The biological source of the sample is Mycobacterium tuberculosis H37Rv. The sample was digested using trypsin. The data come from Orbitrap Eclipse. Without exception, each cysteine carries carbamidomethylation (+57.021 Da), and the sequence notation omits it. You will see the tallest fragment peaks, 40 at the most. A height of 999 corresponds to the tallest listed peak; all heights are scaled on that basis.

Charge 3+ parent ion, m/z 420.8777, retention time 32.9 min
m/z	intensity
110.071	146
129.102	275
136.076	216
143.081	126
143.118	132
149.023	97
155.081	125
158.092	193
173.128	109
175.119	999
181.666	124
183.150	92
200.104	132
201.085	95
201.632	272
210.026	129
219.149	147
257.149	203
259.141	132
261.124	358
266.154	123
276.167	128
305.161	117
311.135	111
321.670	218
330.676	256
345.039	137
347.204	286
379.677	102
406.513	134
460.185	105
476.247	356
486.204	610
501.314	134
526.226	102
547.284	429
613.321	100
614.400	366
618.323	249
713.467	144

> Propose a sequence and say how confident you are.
{"QAQESVAAEATR": "99%"}

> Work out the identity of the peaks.
158.092 y1-NH3; 175.119 y1; 200.104 b2; 259.141 y2-NH3; 276.167 y2; 311.135 b3-NH3; 347.204 y3; 476.247 y4; 526.226 b5-H2O; 547.284 y5; 618.323 y6

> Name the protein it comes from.
Small ribosomal subunit protein uS2 (rpsB, P9WH39), residues 75 to 86.

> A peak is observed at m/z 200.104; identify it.
m/z 200.104 is labelled b2, which refers to the first 2 residues (QA), charge 1+.